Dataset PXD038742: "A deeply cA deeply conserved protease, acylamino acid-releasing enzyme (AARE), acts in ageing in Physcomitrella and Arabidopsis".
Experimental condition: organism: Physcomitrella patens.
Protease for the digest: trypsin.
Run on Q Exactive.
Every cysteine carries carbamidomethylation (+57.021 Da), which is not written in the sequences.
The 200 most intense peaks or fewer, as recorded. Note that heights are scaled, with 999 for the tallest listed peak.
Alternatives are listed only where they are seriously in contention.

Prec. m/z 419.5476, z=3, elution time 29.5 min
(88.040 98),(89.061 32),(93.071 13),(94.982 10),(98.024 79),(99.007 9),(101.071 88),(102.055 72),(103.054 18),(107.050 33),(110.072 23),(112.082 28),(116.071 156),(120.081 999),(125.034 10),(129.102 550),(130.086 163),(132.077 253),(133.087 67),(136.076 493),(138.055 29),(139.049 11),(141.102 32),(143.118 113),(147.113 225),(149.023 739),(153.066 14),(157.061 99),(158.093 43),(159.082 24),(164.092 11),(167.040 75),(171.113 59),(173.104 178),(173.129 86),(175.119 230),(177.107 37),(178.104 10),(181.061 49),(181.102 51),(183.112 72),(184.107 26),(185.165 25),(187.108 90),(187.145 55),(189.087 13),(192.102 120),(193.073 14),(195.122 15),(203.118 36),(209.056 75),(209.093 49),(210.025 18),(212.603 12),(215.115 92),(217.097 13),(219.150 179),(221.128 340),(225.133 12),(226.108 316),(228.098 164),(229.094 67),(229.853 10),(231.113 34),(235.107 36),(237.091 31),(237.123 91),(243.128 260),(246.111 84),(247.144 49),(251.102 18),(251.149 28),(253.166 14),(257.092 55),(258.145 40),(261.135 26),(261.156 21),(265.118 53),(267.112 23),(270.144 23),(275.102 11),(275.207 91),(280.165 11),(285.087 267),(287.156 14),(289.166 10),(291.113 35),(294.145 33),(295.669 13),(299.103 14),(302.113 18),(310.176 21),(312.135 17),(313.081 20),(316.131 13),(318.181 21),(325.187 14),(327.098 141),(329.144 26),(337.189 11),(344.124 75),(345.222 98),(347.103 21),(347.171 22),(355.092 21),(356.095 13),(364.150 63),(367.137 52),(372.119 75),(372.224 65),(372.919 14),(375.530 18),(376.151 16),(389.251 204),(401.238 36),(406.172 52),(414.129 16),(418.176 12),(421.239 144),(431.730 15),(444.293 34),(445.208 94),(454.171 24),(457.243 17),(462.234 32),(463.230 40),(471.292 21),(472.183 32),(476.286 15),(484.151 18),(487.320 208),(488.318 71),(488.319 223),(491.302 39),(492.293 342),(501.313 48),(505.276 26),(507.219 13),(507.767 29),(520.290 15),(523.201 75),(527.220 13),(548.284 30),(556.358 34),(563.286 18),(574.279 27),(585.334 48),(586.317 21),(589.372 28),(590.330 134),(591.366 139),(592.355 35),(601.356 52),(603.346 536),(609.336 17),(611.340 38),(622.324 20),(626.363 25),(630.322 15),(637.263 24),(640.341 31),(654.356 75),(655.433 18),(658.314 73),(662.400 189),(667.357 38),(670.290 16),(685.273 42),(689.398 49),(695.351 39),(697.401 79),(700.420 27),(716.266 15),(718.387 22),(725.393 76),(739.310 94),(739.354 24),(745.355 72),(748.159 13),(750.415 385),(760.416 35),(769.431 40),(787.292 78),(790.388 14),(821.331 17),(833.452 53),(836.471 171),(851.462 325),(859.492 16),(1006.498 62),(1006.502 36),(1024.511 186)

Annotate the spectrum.
147.113,y1
275.207,y2
389.251,y3
488.319,y4
603.346,y5
750.415,y6
851.462,y7
507.767,y8²⁺
406.172,b3
507.219,b4
129.102,y1-H2O
130.086,y1-NH3
372.224,y3-NH3
471.292,y4-NH3
585.334,y5-H2O
586.317,y5-NH3
833.452,y7-H2O
563.286,y9-NH3²⁺
637.263,b5-NH3
215.115,a2
329.144,internal-DVN
364.150,internal-TFD
457.243,internal-DVNK
88.040,imm. D
101.071,imm. Q
120.081,imm. F
136.076,imm. Y

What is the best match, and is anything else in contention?
NQYTFDVNKK - 99%